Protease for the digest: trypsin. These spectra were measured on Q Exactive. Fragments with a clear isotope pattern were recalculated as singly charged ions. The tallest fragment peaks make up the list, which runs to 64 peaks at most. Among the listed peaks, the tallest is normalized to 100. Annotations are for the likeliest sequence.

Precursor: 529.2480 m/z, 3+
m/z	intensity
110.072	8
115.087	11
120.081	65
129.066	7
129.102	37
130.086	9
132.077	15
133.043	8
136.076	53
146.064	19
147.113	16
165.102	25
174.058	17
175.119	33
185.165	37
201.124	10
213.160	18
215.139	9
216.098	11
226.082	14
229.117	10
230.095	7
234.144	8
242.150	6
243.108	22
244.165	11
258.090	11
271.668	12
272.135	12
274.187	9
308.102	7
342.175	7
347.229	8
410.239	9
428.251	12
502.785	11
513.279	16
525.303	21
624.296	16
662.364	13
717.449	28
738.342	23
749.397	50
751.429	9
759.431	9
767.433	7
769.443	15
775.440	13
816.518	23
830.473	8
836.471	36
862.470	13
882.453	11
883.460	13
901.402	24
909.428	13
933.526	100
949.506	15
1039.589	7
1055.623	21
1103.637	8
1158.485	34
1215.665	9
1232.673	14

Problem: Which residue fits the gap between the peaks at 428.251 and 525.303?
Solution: Measured gap 97.052 versus residue mass 97.053: a match to proline (P).

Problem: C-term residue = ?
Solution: Lysine, written K.

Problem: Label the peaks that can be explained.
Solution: 147.113: y1 +K; 624.296: y5; 738.342: y6 +N; 901.402: y7 +Y; 1158.485: y9 +PC(cam); 213.160: b2 +VI; 428.251: b4 +TN; 525.303: b5 +P; 129.102: y1-H2O; 130.086: y1-NH3; 410.239: b4-H2O; 185.165: a2; 120.081: imm. F; 133.043: imm. C(cam); 136.076: imm. Y

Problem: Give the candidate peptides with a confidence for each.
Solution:
1. VITNPC(cam)YNSNFEK	very high, 99%

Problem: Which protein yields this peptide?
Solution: Uncharacterized protein (NEMVEDRAFT_v1g236715, A7RX67), residues 248 to 260.